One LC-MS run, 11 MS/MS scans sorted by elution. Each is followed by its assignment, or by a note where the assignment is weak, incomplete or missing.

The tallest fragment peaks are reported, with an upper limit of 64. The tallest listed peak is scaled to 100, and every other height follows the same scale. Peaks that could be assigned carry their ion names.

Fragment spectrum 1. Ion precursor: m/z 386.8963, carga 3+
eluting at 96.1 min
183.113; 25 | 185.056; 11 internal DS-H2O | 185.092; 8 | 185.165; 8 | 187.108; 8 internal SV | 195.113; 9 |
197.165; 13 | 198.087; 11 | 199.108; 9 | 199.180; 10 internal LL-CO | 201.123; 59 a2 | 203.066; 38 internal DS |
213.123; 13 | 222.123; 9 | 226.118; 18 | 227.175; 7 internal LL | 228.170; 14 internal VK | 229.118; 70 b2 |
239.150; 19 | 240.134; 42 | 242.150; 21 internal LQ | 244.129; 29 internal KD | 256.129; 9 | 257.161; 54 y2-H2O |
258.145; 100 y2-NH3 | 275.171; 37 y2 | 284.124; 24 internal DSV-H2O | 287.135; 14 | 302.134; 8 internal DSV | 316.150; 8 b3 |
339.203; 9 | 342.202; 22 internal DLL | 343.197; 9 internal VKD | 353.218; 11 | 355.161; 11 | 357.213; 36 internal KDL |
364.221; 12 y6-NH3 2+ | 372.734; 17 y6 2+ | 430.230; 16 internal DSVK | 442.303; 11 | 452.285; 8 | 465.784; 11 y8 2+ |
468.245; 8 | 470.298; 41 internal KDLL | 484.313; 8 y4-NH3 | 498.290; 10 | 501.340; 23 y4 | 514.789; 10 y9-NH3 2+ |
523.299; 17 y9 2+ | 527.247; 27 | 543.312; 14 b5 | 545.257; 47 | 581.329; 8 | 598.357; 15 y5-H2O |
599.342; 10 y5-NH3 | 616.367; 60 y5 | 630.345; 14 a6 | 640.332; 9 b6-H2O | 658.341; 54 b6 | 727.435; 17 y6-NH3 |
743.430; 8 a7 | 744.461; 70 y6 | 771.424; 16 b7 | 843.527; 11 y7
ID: IDSVKDLLQK
Confidence: 0.99
PTMs: none; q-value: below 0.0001; Protein match: Large ribosomal subunit protein uL13 (rplM, Q8KBK4)

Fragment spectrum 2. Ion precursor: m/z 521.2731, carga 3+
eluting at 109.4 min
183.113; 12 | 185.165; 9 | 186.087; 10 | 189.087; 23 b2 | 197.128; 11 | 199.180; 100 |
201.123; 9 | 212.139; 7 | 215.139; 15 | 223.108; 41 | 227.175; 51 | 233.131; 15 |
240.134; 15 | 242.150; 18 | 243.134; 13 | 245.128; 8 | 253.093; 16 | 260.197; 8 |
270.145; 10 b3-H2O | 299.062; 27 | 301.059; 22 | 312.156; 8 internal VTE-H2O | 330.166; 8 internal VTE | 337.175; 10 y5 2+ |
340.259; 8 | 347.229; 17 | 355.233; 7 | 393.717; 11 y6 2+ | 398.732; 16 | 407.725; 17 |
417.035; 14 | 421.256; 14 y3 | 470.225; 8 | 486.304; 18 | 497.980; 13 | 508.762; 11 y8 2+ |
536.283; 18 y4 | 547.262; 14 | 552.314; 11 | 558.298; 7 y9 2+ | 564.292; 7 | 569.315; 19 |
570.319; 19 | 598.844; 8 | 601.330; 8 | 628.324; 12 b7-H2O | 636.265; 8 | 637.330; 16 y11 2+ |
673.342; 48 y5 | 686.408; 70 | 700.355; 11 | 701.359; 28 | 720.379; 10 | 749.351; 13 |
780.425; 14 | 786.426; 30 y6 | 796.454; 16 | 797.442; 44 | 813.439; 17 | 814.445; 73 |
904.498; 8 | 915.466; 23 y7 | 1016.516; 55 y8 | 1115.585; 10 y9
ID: STVGTVTEIHDFVR at M+1
Confidence: 0.90
PTMs: none

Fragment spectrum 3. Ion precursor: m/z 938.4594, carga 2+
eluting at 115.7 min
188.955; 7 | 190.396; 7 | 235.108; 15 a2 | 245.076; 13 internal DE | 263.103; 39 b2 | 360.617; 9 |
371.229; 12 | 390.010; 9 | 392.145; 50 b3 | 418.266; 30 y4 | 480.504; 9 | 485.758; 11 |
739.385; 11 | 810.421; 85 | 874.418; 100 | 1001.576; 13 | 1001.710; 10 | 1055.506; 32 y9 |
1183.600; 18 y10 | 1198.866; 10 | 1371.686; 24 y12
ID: FDELSTKTEMFETGIK
Confidence: 0.90
PTMs: none; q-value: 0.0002; Protein match: ATP synthase subunit beta 2 (atpD2, Q8KAC9)

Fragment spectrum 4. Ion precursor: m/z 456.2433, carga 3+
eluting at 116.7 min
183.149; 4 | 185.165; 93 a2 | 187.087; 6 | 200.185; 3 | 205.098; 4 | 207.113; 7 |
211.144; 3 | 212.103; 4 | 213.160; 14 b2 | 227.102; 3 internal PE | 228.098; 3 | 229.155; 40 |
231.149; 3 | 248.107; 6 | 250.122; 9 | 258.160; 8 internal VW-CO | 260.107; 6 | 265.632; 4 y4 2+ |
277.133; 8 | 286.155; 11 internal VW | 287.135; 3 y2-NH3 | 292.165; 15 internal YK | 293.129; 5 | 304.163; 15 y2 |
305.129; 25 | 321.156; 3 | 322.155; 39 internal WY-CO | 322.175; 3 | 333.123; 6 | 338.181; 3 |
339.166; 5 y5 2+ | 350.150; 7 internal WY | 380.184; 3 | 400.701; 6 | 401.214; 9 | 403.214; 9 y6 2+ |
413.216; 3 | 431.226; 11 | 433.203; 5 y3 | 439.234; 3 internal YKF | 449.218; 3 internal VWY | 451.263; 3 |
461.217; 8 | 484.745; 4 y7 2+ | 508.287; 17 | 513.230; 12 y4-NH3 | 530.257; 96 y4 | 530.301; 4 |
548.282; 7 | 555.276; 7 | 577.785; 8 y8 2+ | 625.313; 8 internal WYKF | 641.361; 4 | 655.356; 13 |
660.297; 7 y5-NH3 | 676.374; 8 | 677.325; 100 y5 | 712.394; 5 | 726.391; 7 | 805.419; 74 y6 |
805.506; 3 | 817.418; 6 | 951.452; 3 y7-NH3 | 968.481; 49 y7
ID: LVWYKFPERE
Confidence: 0.99
PTMs: none; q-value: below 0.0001; Protein match: Phosphohistidine phosphatase SixA (sixA, Q8KG77)

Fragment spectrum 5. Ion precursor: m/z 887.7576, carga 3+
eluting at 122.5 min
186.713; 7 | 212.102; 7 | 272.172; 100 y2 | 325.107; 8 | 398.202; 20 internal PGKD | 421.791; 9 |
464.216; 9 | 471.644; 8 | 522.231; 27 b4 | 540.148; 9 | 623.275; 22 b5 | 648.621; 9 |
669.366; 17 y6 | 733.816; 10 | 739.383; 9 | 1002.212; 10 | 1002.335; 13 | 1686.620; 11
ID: RSYDTPPPALTESDEFWPGKDPR
Confidence: 0.60

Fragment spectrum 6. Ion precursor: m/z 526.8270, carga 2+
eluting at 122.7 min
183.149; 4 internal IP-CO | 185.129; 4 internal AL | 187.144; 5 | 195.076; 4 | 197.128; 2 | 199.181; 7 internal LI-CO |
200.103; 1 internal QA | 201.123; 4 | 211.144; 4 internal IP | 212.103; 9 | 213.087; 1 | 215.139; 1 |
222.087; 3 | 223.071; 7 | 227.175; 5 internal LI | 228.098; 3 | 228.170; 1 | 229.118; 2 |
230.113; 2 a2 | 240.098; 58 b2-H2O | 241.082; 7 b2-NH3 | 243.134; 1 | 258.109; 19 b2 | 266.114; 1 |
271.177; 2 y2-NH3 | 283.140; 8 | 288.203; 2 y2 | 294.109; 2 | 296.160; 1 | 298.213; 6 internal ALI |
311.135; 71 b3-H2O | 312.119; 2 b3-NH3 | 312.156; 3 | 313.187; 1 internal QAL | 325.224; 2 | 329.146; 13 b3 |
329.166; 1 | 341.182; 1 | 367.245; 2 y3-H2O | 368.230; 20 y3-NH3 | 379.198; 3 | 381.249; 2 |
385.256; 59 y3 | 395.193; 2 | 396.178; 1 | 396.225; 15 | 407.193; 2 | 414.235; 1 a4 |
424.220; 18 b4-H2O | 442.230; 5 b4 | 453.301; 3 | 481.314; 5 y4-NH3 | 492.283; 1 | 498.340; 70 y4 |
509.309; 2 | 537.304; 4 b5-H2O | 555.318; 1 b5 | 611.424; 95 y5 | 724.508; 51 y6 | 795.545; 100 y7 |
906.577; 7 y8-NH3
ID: EQALIIPIR
Confidence: 0.99
PTMs: none; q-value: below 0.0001; Protein match: Outer membrane protein OmpH (ompH, Q8KFR8)

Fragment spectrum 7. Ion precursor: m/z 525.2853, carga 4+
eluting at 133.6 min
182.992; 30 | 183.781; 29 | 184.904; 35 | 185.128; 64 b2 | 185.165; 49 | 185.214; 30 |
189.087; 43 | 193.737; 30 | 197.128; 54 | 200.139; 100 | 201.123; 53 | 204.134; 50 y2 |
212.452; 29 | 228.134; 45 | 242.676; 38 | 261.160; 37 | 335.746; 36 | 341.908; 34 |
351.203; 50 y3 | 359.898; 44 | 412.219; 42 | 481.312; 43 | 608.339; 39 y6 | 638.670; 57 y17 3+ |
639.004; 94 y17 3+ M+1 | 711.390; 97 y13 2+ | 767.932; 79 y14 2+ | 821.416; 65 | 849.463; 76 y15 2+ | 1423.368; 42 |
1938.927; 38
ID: ALTDYLTKKEQQAGSLFGK
Confidence: 0.90
PTMs: none; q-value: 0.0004; Protein match: CRISPR-associated protein, CT1975 family (CT1975, Q8KB23)

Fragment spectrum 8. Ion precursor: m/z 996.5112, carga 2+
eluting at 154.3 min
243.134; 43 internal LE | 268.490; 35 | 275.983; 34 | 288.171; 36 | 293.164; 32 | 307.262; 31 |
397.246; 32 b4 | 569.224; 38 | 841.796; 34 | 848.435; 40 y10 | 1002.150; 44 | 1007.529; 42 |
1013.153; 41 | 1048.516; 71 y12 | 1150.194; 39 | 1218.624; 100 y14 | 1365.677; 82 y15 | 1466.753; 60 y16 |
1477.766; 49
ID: VPLSETFGLEAGAFVGAGGGR
Confidence: 0.90
PTMs: none; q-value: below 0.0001; Protein match: Uncharacterized protein (CT1012, Q8KDN3)

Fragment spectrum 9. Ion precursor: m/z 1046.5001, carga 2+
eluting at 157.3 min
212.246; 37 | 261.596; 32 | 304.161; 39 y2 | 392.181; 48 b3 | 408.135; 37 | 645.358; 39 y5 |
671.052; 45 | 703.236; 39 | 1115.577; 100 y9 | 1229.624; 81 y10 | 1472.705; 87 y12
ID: IYDEVQDNPMLELVEER
Confidence: 0.90
PTMs: none; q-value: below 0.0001; Protein match: RNA polymerase sigma-54 factor (rpoN, Q8KD61)

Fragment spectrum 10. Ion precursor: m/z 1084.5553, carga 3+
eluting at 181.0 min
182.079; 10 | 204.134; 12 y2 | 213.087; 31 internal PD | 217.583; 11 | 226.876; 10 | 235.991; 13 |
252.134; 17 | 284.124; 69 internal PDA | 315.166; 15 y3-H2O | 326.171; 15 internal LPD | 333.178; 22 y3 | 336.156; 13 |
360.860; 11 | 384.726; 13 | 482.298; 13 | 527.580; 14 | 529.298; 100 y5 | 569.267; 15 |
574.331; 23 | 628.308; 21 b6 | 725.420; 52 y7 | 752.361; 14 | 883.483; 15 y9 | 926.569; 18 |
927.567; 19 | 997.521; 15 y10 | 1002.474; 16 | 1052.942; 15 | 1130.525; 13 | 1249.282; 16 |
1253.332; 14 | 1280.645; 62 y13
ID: AEWAGIGSVTVLDYLPDALPDANGTPVPVEGK
Confidence: 0.90
PTMs: none; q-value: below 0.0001; Protein match: ResB-like domain-containing protein (CT1560, Q8KC66)

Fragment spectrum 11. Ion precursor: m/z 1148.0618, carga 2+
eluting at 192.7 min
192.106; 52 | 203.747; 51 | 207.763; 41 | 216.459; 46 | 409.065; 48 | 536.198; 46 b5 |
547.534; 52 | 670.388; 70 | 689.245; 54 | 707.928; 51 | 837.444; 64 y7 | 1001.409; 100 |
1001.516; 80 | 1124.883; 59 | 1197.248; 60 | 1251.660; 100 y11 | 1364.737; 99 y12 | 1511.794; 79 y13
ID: FGESDFTFLSVLDSYALLDR
Confidence: 0.90
PTMs: none; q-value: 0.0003; Protein match: Methyltransferase type 12 (CT1637, Q8KBZ3)

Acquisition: Sample species: Chlorobaculum tepidum TLS. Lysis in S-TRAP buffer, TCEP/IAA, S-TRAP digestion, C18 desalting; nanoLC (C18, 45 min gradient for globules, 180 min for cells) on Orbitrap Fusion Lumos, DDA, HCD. Experimental condition: material: whole cell lysate; time: 40 hours post incubation. Digestion: trypsin. Fragmented using HCD.